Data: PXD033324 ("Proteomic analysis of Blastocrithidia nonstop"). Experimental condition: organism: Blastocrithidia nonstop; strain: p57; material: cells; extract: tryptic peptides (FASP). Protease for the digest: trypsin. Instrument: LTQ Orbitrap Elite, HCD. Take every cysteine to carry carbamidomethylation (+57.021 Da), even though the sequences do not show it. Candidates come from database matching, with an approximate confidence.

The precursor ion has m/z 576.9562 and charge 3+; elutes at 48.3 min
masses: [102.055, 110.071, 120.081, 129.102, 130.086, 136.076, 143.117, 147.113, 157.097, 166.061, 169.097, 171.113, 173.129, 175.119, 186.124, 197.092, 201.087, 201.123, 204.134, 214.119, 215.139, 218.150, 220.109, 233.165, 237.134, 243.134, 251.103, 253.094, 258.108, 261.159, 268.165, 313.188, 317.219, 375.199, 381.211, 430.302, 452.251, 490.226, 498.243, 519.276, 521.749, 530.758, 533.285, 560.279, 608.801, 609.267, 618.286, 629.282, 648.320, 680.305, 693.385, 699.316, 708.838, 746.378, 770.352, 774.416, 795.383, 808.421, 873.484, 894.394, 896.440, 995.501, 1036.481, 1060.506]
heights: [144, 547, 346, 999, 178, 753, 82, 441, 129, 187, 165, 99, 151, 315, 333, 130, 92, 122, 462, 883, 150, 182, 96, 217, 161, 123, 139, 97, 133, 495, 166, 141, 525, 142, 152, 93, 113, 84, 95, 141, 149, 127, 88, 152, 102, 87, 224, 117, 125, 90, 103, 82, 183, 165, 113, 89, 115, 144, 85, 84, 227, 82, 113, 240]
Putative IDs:
1. VNVAEGVDHDAAVAYAK: 99%
Precursor error: -0.6 ppm; Share of listed intensity explained: 49%; Bonds covered: 10 of 16; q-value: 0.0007; Observed mass: 1727.847 Da; Residues whose order the peaks leave open: V1-N2, A4-E5, G6-V7, D8-H9, A11-V13
Matched peaks: immonium E = 102.06; immonium H = 110.07; y1-H2O = 129.10; y1-NH3 = 130.09; immonium Y = 136.08; y1 = 147.11; a2 = 186.12; b2-NH3 = 197.09; y2-NH3 = 201.12; b2 = 214.12; y2 = 218.15; int(AEG) = 258.11; b3 = 313.19; y3 = 381.21; y4 = 452.25; y10-H2O^2+ = 521.75; y10^2+ = 530.76; y12^2+ = 608.80; y7 = 693.39; y14^2+ = 708.84; y8 = 808.42; b10 = 1036.48; y10 = 1060.51